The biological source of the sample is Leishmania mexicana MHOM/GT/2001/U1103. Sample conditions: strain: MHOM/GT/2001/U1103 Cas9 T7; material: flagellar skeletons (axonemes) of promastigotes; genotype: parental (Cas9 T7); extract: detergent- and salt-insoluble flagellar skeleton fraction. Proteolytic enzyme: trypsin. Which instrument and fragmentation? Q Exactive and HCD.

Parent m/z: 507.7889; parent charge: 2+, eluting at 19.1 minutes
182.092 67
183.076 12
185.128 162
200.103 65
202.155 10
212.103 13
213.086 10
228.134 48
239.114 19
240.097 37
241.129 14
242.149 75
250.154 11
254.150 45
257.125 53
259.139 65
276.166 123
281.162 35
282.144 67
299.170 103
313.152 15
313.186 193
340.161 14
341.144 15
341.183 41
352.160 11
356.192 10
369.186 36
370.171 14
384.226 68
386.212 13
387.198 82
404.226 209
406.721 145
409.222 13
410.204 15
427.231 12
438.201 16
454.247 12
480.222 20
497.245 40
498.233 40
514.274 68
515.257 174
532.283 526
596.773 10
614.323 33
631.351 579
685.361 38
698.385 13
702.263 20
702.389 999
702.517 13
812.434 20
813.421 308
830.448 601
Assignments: {"y2+": 276.166, "y3+": 404.226, "y4+": 532.283, "y5+": 631.351, "y6+": 702.389, "y7+": 830.448, "b2+": 185.128, "b3+": 313.186, "b4+": 384.226, "y2-NH3+": 259.139, "y3-H2O+": 386.212, "y3-NH3+": 387.198, "y4-H2O+": 514.274, "y4-NH3+": 515.257, "y5-NH3+": 614.323, "y6-NH3+": 685.361, "y7-H2O+": 812.434, "y7-NH3+": 813.421, "y7-H2O++": 406.721, "int QA": 200.103, "int VQ": 228.134, "int LQ": 242.149, "int QQ": 257.125, "int QAV": 299.170, "int VQQ": 356.192, "int QAVQ": 427.231}
Candidates:
1. ALQAVQQTR - high
Molecular formula: C42H75N15O14 | Monoisotopic mass: 1013.5618 Da | Error: +1.4 ppm | Matched intensity: 87% | Bond coverage: 6 of 8 | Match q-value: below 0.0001 | Source protein: Uncharacterized protein (LMXM_15_0590, E9AQ56) | Protein's organism: Leishmania mexicana | Neutral mass: 1013.563 Da